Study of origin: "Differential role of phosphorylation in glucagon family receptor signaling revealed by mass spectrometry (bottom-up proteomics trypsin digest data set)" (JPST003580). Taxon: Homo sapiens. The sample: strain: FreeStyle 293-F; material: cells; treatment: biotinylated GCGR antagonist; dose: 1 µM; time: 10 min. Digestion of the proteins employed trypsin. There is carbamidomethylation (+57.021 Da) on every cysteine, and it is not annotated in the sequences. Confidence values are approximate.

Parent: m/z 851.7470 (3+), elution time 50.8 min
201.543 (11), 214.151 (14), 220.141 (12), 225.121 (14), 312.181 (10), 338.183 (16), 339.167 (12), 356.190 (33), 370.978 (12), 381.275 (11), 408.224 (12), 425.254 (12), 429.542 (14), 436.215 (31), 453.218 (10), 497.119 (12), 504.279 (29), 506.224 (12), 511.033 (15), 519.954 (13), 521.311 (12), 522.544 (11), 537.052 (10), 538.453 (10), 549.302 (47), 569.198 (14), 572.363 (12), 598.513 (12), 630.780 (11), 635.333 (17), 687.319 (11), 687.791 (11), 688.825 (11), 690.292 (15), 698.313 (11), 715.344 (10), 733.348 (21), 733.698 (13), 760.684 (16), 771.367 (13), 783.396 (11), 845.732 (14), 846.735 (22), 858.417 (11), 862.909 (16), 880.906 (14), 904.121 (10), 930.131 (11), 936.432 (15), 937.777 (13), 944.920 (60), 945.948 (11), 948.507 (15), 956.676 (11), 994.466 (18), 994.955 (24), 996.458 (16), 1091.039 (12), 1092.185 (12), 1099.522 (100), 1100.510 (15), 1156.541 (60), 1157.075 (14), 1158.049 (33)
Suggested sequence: QLNPLVEEEQLSSNCVCQIHR
Est. probability: 0.90
PTMs: only the fixed ones; Calculated mass: 2552.2112 Da; Mass error: +3.1 ppm; Backbone bonds with an ion: 8 of 20; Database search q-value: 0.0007; Source protein: Replication protein A 70 kDa DNA-binding subunit (RPA1, P27694); Residues whose order the peaks leave open: Q1-L2, P4-L5, E7-Q10, S12-Q18, H20-R21
Interpreted peaks: 312.181 -> y2 +HR, 425.254 -> y3 +I, 630.780 -> y10 2+, 687.319 -> y11 2+ +L, 944.920 -> y15 2+, 994.466 -> y16 2+ +V, 1099.522 -> y18 2+ +PL, 733.348 -> y18 3+, 1156.541 -> y19 2+ +N, 771.367 -> y19 3+, 356.190 -> b3 +QLN, 225.121 -> b2-NH3, 338.183 -> b3-H2O, 339.167 -> b3-NH3, 436.215 -> b4-NH3, 549.302 -> b5-NH3, 214.151 -> a2, 845.732 -> precursor-H2O 3+